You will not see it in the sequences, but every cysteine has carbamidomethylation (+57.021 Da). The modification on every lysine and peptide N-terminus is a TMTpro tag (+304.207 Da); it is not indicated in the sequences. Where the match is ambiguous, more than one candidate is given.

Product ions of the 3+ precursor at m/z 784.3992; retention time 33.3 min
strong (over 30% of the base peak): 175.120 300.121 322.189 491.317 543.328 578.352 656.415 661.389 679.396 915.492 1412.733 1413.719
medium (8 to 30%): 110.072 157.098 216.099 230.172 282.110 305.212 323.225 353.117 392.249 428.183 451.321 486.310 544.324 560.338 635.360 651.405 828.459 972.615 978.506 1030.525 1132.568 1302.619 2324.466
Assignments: y1 = 175.120 | y4 = 486.310 | y5 = 543.328 | y6 = 656.415 | y8 = 828.459 | y9 = 915.492 | y10 = 1030.525 | y13 = 1302.619 | b1 = 392.249 | b2 = 491.317 | b3 = 578.352 | b4 = 679.396 | b7 = 978.506 | b3-H2O = 560.338 | b4-H2O = 661.389 | a4 = 651.405 | SQ internal = 216.099 | PSD-H2O internal = 282.110 | PSD internal = 300.121 | PSDAG internal = 428.183
Sequence: SVSTPSDAGSQDSGDLGPLTR
Match probability: 0.99
Modified residues: only the fixed ones; Elemental formula: C90[13C]7H160N26[15N]2O39; Theoretical neutral mass: 2350.1573 Da; Backbone bonds with an ion: 13 of 20; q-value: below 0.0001; Protein's organism: Mus musculus; Measured neutral mass: 2350.176 Da

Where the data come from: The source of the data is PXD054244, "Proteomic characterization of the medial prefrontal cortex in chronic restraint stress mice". In terms of species, the sample is from Mus musculus. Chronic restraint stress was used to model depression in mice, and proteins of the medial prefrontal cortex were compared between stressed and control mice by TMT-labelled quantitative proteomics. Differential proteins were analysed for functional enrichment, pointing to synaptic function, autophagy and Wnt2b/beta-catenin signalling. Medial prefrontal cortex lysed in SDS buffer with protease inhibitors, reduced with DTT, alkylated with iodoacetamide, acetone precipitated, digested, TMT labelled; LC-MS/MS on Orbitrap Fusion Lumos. Sample details: material: medial prefrontal cortex. Enzyme: trypsin. Acquired on Orbitrap Fusion Lumos.